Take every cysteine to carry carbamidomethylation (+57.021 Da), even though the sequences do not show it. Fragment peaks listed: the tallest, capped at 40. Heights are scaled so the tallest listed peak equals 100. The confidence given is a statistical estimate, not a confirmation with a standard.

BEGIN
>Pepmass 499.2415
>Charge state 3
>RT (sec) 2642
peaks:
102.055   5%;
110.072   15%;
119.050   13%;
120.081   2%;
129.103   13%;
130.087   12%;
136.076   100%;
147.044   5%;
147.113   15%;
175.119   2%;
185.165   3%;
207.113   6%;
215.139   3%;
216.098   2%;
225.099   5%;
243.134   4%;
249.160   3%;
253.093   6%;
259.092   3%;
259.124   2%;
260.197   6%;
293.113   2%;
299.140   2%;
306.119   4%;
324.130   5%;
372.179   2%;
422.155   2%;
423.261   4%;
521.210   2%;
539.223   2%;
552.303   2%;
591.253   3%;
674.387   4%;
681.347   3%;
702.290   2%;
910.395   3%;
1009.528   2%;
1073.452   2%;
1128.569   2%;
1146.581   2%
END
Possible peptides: {"YADHSQLEEYLK": "99%"}
Calculated mass: 1494.6991 Da | Matched intensity: 82% | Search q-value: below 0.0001 | Measured neutral mass: 1494.703 Da | Stretches of unproven order: Y1-D3, S5-Q6
Fragment annotation:
m/z 147.113: y1
m/z 260.197: y2
m/z 423.261: y3
m/z 552.303: y4
m/z 681.347: y5
m/z 1009.528: y8
m/z 1146.581: y9
m/z 702.290: b6
m/z 1073.452: b9
m/z 129.103: y1-H2O
m/z 130.087: y1-NH3
m/z 1128.569: y9-H2O
m/z 207.113: a2
m/z 215.139: internal LE-CO
m/z 216.098: internal SQ
m/z 225.099: internal HS
m/z 243.134: internal LE
m/z 253.093: internal DH
m/z 259.092: internal EE
m/z 293.113: internal EY
m/z 324.130: internal ADH
m/z 372.179: internal LEE
m/z 422.155: internal EEY
m/z 102.055: E immonium
m/z 110.072: H immonium
m/z 136.076: Y immonium

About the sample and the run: Cell pellets lysed in SDS/DTT with heating and sonication, FASP digestion with trypsin, desalted; nanoLC on a 50 cm C18 column with a 90 min gradient; Q Exactive data-dependent top-10 HCD. The sample: material: cell pellet. Proteins were proteolysed with trypsin. The mass spectrometer used for acquisition was Q Exactive.